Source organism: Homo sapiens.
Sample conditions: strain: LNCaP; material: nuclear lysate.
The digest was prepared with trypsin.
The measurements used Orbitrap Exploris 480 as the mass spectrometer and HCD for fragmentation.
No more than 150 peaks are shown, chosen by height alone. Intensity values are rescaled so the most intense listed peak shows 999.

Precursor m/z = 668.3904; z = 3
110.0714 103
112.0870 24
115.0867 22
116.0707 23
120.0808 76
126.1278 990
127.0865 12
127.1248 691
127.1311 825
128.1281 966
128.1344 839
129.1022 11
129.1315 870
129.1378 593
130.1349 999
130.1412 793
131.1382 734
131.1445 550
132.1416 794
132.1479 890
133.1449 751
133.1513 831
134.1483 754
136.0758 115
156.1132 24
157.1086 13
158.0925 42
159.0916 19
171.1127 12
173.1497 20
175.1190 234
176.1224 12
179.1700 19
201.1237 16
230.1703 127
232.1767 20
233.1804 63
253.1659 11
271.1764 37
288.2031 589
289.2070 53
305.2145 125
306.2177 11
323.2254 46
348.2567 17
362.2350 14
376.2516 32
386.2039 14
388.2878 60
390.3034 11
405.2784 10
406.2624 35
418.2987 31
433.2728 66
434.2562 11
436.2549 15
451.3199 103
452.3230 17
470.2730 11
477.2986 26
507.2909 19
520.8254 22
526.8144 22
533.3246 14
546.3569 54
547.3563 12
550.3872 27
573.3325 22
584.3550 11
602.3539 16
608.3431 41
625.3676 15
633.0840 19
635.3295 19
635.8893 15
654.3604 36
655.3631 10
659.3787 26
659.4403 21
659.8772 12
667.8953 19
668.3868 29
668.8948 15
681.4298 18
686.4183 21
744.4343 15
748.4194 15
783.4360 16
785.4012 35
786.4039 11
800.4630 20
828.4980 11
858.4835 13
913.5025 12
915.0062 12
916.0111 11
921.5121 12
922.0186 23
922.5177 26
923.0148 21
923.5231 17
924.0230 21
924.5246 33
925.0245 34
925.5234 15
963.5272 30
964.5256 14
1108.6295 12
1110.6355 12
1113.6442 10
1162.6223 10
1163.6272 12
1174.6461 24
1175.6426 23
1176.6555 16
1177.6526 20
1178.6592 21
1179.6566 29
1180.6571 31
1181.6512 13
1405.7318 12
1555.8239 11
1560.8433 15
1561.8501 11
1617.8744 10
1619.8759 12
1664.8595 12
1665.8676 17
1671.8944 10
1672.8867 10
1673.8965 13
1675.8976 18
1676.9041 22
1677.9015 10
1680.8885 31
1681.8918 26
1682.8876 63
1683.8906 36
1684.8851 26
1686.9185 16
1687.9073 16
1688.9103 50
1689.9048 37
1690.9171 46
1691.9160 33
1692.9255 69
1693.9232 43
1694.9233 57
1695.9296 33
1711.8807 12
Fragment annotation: y1 175.12, y2 288.20, y5 573.33, y6 686.42, y7 800.46, y8 963.53, b1 406.26, b2 477.30, b3 608.34, b4 2+ 520.83, b5 2+ 602.35, b6 2+ 659.38, b8 2+ 744.43, b10 2+ 858.48, y1-H2O 157.11, y1-NH3 158.09, y2-NH3 271.18, y3-NH3 386.20, y7-NH3 783.44, imm. R-NH3 112.09, imm. Y 136.08, intact tag 305.21, tag reporter 126.13, tag reporter 127.12, tag reporter 127.13, tag reporter 128.13, tag reporter 128.13, tag reporter 129.13, tag reporter 129.14, tag reporter 130.13, tag reporter 130.14, tag reporter 131.14, tag reporter 131.14, tag reporter 132.14, tag reporter 132.15, tag reporter 133.14, tag reporter 133.15, tag reporter 134.15, y1 isotope 176.12, y2 isotope 289.21, intact tag isotope 306.22, b6 2+ isotope 659.88, y8 isotope 964.53
Candidates, best first:
  [+304.2071]-TAMK[+304.2071]YNLGLDLR [confident]
Mods: a TMTpro tag on the N-terminus and a TMTpro tag on K4
Chemical formula: C77[13C]14H153N19[15N]4O24S
Theoretical neutral mass: 2002.1531 Da
Mass error: -1.8 ppm
Bonds covered: 10 of 11
Neutral mass: 2002.149 Da
Order not fixed by the main ion series: L9-D10